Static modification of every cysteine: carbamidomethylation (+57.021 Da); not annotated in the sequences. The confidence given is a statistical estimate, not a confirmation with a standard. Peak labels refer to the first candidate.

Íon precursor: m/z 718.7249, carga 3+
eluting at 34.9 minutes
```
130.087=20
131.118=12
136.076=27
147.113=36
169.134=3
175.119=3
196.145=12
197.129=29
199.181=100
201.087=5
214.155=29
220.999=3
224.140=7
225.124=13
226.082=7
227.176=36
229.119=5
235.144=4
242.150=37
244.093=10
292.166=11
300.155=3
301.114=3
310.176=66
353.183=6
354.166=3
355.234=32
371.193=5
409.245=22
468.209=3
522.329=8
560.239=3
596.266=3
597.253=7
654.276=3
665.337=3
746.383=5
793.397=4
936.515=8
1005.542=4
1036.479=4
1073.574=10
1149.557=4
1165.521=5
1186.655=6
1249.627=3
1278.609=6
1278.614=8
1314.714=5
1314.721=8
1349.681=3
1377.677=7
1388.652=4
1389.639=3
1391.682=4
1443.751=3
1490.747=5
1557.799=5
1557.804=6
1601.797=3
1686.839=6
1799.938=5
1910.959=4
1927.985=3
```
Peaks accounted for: y1 at 147.113; y2 at 310.176; y3 at 409.245; y4 at 522.329; y7 at 936.515; y8 at 1073.574; y9 at 1186.655; y11 at 1314.714; y12 at 1443.751; y13 at 1557.804; y14 at 1686.839; y15 at 1799.938; y16 at 1927.985; b2 at 227.176; b3 at 355.234; y1-NH3 at 130.087; y2-H2O at 292.166; y16-NH3 at 1910.959; a2 at 199.181; int(LQ-CO) at 214.155; int(EN-H2O) at 226.082; int(LQ) at 242.150; int(EN) at 244.093; int(NEG) at 301.114; int(QIE-H2O) at 353.183; int(QIE) at 371.193; immonium Y at 136.076
Putative IDs:
1) ILQIENEGAIHREEIVYK [99%]
Modified residues: none
Mass error: +2.2 ppm
Intensity explained: 71%
Cleavages seen: 13 of 17
Observed mass: 2153.153 Da
Residues whose order the peaks leave open: G8-A9, R12-E14

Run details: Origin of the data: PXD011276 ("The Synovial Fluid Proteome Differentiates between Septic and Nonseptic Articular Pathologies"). Sampled organism(s): Equus caballus. Recorded for this sample: material: synovial fluid; health: healthy; collection: post mortem, abattoir; extract: ProteoMiner low-abundance protein enrichment, on-bead tryptic digest. Proteolysis was carried out with trypsin. Instrument for these spectra: Q Exactive.